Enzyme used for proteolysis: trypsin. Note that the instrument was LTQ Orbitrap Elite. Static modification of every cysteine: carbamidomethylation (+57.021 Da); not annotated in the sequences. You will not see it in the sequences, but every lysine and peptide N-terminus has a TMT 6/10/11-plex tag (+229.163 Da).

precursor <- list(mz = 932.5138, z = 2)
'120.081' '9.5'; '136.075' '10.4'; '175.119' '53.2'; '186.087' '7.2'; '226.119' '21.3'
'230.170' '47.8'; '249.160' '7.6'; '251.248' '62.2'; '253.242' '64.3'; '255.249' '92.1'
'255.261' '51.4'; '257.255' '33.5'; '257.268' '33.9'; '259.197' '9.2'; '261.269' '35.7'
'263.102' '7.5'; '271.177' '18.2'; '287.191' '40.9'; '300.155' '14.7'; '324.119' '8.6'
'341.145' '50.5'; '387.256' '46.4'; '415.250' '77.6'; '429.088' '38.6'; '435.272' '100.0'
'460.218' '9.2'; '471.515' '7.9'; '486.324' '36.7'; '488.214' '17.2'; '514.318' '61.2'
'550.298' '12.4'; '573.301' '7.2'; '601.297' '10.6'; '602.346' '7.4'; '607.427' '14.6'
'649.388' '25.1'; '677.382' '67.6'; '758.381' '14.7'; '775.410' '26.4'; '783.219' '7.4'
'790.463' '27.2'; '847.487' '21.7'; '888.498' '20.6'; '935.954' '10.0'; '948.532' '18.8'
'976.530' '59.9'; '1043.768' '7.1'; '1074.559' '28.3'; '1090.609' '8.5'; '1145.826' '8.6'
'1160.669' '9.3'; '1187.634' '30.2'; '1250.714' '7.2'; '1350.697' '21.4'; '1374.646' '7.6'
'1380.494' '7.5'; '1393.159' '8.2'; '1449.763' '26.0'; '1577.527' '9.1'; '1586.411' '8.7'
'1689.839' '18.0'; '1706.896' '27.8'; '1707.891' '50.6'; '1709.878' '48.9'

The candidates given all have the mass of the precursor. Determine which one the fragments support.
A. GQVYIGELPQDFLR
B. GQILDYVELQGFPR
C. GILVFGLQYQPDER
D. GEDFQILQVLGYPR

Final answer: A, GQVYIGELPQDFLR.

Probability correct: 99%
Fragment matches:
| m/z | ion |
|---|---|
| 175.119 | y1 |
| 435.272 | y3 |
| 550.298 | y4 |
| 775.410 | y6 |
| 888.498 | y7 |
| 1074.559 | y9 |
| 1187.634 | y10 |
| 1350.697 | y11 |
| 1449.763 | y12 |
| 287.191 | b1 |
| 415.250 | b2 |
| 514.318 | b3 |
| 677.382 | b4 |
| 790.463 | b5 |
| 847.487 | b6 |
| 976.530 | b7 |
| 271.177 | y2-NH3 |
| 758.381 | y6-NH3 |
| 259.197 | a1 |
| 387.256 | a2 |
| 486.324 | a3 |
| 649.388 | a4 |
| 948.532 | a7 |
| 226.119 | internal PQ |
| 263.102 | internal DF |
| 300.155 | internal IGE |
| 341.145 | internal PQD |
| 488.214 | internal PQDF |
| 601.297 | internal PQDFL |
| 120.081 | imm(F) |
| 136.075 | imm(Y) |
| 230.170 | whole tag |